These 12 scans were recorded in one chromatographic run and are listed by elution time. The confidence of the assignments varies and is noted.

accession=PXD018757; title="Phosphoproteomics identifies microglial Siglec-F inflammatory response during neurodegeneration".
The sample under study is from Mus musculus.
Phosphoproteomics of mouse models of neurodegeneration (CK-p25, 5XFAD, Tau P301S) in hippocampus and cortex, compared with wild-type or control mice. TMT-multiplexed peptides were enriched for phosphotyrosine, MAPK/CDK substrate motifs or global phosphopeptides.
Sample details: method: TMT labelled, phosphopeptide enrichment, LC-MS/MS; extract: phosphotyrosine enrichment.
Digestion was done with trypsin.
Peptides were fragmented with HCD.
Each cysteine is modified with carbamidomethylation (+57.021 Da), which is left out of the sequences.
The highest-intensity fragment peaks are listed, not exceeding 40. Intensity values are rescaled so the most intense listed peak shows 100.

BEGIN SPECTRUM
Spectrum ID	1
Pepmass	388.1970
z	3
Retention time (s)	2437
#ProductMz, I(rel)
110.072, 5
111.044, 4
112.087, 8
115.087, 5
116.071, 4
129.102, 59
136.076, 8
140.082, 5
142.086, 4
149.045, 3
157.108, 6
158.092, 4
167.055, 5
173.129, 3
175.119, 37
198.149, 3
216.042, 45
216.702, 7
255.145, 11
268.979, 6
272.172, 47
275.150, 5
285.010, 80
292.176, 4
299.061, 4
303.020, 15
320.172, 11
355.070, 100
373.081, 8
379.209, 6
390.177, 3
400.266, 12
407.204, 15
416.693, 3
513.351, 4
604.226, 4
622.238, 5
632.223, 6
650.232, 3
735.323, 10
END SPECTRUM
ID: RYSY(+79.97)LKPR (confidence 0.99)
Identified fragments:
m/z 272.172: y2
m/z 216.042: Imm-Y(ph)
m/z 175.119: y1
m/z 407.204: b3
m/z 400.266: y3
m/z 320.172: b2
m/z 255.145: y2-NH3
m/z 112.087: Imm-R-NH3
m/z 136.076: Imm-Y
m/z 379.209: a3
m/z 632.223: b4-H2O
m/z 157.108: y1-H2O
m/z 622.238: a4
m/z 292.176: a2
m/z 158.092: y1-NH3
m/z 513.351: y4
m/z 650.232: b4
m/z 390.177: b3-NH3

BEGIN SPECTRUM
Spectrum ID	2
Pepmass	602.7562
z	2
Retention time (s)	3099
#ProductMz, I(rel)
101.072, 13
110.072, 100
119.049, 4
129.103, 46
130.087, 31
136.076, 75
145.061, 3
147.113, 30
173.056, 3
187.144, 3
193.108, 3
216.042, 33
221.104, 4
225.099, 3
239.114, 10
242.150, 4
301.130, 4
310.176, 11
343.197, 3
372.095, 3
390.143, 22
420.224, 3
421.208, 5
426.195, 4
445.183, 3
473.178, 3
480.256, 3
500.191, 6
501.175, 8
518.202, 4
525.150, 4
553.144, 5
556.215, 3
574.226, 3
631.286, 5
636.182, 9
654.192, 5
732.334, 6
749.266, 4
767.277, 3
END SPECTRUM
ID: DGYHTLQY(+79.97)K (confidence 0.90); else DGY(+79.97)HTLQYK (confidence 0.05)
The fragments leave the site open.
Identified fragments, taking the likeliest candidate:
m/z 110.072: Imm-H
m/z 136.076: Imm-Y
m/z 129.103: y1-H2O
m/z 216.042: Imm-Y(ph)
m/z 130.087: y1-NH3
m/z 147.113: y1
m/z 390.143: y2
m/z 101.072: Imm-Q
m/z 239.114: int(HT)
m/z 501.175: y3-NH3
m/z 732.334: y5
m/z 500.191: y3-H2O
m/z 631.286: y4
m/z 426.195: y6-H2O 2+
m/z 221.104: int(HT-H2O)
m/z 242.150: int(LQ)
m/z 518.202: y3
m/z 301.130: int(YH)
m/z 473.178: b4
m/z 574.226: b5
m/z 173.056: b2
m/z 445.183: a4
m/z 480.256: int(HTLQ)
m/z 372.095: int(QY(+79.97))
m/z 556.215: b5-H2O
m/z 145.061: a2
m/z 343.197: int(TLQ)

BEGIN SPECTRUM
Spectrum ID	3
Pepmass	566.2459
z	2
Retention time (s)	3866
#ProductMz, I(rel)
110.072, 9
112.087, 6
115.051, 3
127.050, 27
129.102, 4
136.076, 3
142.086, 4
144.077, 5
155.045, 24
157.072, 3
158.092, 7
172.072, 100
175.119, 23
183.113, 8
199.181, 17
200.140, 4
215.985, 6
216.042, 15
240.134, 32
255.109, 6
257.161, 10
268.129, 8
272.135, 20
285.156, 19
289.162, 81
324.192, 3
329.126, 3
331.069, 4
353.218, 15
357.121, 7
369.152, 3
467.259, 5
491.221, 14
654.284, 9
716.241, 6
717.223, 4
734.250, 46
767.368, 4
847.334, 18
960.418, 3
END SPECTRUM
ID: GNLIY(+79.97)SDNR (confidence 0.99)
Identified fragments:
m/z 172.072: b2
m/z 289.162: y2
m/z 734.250: y5
m/z 155.045: b2-NH3
m/z 175.119: y1
m/z 272.135: y2-NH3
m/z 285.156: b3
m/z 847.334: y6
m/z 216.042: Imm-Y(ph)
m/z 491.221: y4
m/z 257.161: a3
m/z 268.129: b3-NH3
m/z 158.092: y1-NH3
m/z 357.121: int(IY(+79.97))
m/z 112.087: Imm-R-NH3
m/z 716.241: y5-H2O
m/z 144.077: a2
m/z 331.069: int(Y(+79.97)S)
m/z 717.223: y5-NH3
m/z 960.418: y7
m/z 136.076: Imm-Y
m/z 329.126: int(IY(+79.97)-CO)

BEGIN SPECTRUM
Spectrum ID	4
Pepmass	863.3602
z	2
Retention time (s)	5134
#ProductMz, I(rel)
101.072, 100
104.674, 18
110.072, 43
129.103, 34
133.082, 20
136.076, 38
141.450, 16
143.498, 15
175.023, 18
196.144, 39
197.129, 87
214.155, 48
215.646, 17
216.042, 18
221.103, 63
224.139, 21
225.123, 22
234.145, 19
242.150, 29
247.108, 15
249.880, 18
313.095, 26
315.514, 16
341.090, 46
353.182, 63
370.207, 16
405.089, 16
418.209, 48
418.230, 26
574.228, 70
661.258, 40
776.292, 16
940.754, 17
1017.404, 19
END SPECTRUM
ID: QLQYCASVDSPY(+79.97)SK (confidence 0.90)
Identified fragments:
m/z 101.072: a1
m/z 574.228: y4
m/z 353.182: b3-NH3
m/z 214.155: a2
m/z 341.090: int(PY(+79.97))
m/z 661.258: y5
m/z 136.076: Imm-Y
m/z 129.103: y1-H2O
m/z 242.150: b2
m/z 313.095: int(PY(+79.97)-CO)
m/z 225.123: b2-NH3
m/z 224.139: b2-H2O
m/z 234.145: y2
m/z 216.042: Imm-Y(ph)
m/z 776.292: y6
m/z 370.207: b3

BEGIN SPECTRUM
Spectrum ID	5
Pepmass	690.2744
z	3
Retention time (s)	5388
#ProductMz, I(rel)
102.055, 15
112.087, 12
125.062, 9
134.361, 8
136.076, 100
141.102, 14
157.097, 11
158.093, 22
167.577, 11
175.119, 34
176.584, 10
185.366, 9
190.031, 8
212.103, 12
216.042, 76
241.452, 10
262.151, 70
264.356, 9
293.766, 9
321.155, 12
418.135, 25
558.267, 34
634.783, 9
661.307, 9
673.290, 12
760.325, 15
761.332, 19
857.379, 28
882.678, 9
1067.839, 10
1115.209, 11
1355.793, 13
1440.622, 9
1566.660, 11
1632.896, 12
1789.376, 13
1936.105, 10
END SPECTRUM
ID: YRDNYEGY(+79.97)APSDGYYR (confidence 0.50); else YRDNY(+79.97)EGYAPSDGYYR (confidence 0.35)
The fragments leave the site open.
Identified fragments, taking the likeliest candidate:
m/z 136.076: Imm-Y
m/z 216.042: Imm-Y(ph)
m/z 175.119: y1
m/z 558.267: y4
m/z 857.379: y7
m/z 158.093: y1-NH3
m/z 760.325: y6
m/z 102.055: Imm-E
m/z 673.290: y5
m/z 112.087: Imm-R-NH3
m/z 321.155: y2-NH3

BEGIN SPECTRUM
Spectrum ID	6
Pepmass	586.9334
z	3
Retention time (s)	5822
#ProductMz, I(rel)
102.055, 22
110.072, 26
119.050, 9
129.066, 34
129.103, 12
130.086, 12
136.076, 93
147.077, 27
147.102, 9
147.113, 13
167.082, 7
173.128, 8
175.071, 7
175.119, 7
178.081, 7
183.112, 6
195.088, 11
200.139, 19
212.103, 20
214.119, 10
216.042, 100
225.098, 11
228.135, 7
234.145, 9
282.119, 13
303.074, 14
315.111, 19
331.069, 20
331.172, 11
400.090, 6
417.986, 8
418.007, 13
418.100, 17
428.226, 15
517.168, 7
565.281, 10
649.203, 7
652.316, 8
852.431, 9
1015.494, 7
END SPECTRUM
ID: SSY(+79.97)VNLYSISHGHSK (confidence 0.99)
Identified fragments:
m/z 216.042: Imm-Y(ph)
m/z 136.076: Imm-Y
m/z 147.077: a2
m/z 110.072: Imm-H
m/z 418.100: b3
m/z 428.226: y4
m/z 282.119: int(SHG)
m/z 147.113: y1
m/z 129.103: y1-H2O
m/z 130.086: y1-NH3
m/z 565.281: y5
m/z 234.145: y2
m/z 852.431: y8
m/z 652.316: y6
m/z 1015.494: y9
m/z 517.168: b4
m/z 175.071: b2
m/z 400.090: b3-H2O

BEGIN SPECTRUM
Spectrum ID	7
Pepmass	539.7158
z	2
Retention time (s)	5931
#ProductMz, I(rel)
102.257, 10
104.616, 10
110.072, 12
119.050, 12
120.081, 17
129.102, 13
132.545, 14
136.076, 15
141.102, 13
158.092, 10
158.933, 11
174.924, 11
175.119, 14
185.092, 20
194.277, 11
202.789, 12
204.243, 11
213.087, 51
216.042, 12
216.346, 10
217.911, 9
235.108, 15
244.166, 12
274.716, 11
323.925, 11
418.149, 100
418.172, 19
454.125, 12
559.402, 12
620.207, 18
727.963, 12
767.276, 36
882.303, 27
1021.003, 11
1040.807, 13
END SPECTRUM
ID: VPDFSDY(+79.97)R (confidence 0.99)
Identified fragments:
m/z 418.149: y2
m/z 767.276: y5
m/z 882.303: y6
m/z 620.207: y4
m/z 120.081: Imm-F
m/z 136.076: Imm-Y
m/z 175.119: y1
m/z 216.042: Imm-Y(ph)
m/z 158.092: y1-NH3

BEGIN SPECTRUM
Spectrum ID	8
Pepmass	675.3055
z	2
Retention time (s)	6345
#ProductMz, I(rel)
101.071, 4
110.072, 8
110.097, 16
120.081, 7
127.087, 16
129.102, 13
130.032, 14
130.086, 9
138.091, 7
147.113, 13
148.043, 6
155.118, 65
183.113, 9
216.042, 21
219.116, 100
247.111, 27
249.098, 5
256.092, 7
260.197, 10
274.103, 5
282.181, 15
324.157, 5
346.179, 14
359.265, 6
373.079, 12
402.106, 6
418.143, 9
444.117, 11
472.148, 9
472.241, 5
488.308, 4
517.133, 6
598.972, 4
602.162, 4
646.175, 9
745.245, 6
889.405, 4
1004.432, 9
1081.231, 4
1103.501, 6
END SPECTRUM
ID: M(+15.99)VVDSAY(+79.97)EVIK (confidence 0.95)
Identified fragments:
m/z 219.116: a2
m/z 247.111: b2
m/z 216.042: Imm-Y(ph)
m/z 282.181: b3-CH4SO
m/z 346.179: b3
m/z 147.113: y1
m/z 129.102: y1-H2O
m/z 444.117: int(AY(+79.97)E)
m/z 260.197: y2
m/z 183.113: b2-CH4SO
m/z 472.148: int(Y(+79.97)EV)
m/z 1004.432: y8
m/z 130.086: y1-NH3
m/z 256.092: int(DSA-H2O)
m/z 359.265: y3
m/z 517.133: int(DSAY(+79.97))
m/z 402.106: int(SAY(+79.97))
m/z 1103.501: y9
m/z 274.103: int(DSA)
m/z 889.405: y7
m/z 488.308: y4

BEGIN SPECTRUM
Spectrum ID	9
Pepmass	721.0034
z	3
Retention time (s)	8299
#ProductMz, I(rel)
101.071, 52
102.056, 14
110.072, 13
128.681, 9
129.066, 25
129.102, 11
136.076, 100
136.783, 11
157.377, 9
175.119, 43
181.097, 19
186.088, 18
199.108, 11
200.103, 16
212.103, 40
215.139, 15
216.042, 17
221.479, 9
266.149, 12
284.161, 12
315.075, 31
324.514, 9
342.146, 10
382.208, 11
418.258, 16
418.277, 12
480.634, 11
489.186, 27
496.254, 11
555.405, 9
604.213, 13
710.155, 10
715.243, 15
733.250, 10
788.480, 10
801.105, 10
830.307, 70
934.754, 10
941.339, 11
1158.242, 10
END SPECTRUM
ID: GAGQTVTIIAQYQPEDY(+79.97)AR (confidence 0.90)
Identified fragments:
m/z 136.076: Imm-Y
m/z 830.307: y6
m/z 101.071: a2
m/z 175.119: y1
m/z 315.075: int(Y(+79.97)A)
m/z 489.186: y3
m/z 129.066: b2
m/z 186.088: b3
m/z 216.042: Imm-Y(ph)
m/z 200.103: int(AQ)
m/z 715.243: y5-H2O
m/z 215.139: int(TI)
m/z 102.056: Imm-E
m/z 604.213: y4
m/z 941.339: y7-NH3
m/z 496.254: b6-H2O
m/z 733.250: y5

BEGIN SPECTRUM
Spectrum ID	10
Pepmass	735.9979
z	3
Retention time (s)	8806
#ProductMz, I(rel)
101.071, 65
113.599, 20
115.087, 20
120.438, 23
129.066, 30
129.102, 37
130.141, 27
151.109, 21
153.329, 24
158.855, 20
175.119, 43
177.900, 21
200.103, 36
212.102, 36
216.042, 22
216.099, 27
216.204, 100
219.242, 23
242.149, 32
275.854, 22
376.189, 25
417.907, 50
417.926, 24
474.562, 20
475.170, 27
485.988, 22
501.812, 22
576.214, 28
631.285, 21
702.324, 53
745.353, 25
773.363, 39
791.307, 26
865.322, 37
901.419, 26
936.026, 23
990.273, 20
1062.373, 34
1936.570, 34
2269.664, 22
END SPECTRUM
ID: KDCNLAAQLLQCSQTY(+79.97)GR (confidence 0.90)
Identified fragments:
m/z 101.071: Imm-Q
m/z 702.324: b6
m/z 175.119: y1
m/z 773.363: b7
m/z 1062.373: y8-NH3
m/z 576.214: y4
m/z 475.170: y3
m/z 791.307: y6
m/z 901.419: b8
m/z 216.042: Imm-Y(ph)
m/z 631.285: b5

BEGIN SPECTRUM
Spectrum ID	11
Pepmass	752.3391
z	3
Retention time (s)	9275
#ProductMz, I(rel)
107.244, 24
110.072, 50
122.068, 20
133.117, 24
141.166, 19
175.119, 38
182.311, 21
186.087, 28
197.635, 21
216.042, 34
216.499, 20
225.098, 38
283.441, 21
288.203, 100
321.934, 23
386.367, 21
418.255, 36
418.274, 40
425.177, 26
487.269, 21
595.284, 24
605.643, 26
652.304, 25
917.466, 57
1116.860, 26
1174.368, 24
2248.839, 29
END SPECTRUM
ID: HSAEVAGY(+79.97)QDSIGQLESDLR (confidence 0.75); else HSAEVAGYQDS(+79.97)IGQLESDLR (confidence 0.10)
The fragments leave the site open.
Identified fragments, taking the likeliest candidate:
m/z 288.203: y2
m/z 917.466: y8
m/z 110.072: Imm-H
m/z 175.119: y1
m/z 225.098: b2
m/z 216.042: Imm-Y(ph)
m/z 186.087: int(GQ)
m/z 425.177: b4
m/z 652.304: b7
m/z 595.284: b6

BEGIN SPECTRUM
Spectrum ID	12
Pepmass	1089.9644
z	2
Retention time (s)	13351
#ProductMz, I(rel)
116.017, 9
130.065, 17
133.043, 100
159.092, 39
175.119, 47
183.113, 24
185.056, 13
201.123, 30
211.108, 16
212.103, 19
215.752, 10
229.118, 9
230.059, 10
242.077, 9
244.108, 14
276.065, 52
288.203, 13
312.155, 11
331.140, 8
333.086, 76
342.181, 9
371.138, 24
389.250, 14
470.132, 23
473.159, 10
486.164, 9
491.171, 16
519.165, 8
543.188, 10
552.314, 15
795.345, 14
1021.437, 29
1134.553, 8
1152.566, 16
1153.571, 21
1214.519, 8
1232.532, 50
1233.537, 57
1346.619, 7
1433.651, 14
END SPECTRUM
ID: EVCDGWSLPNPEY(+79.97)YTLR (confidence 0.98)
Identified fragments:
m/z 133.043: Imm-C(cam)
m/z 333.086: int(CDG)
m/z 1233.537: y9 iso1
m/z 1232.532: y9
m/z 175.119: y1
m/z 159.092: Imm-W
m/z 201.123: a2
m/z 1021.437: y7
m/z 371.138: b3-H2O
m/z 470.132: int(PEY(+79.97))
m/z 211.108: b2-H2O
m/z 552.314: y4
m/z 795.345: y5
m/z 389.250: y3
m/z 288.203: y2
m/z 543.188: b5-H2O
m/z 229.118: b2
m/z 486.164: b4-H2O
m/z 519.165: int(CDGW)
m/z 1214.519: y9-H2O
m/z 331.140: int(GWS)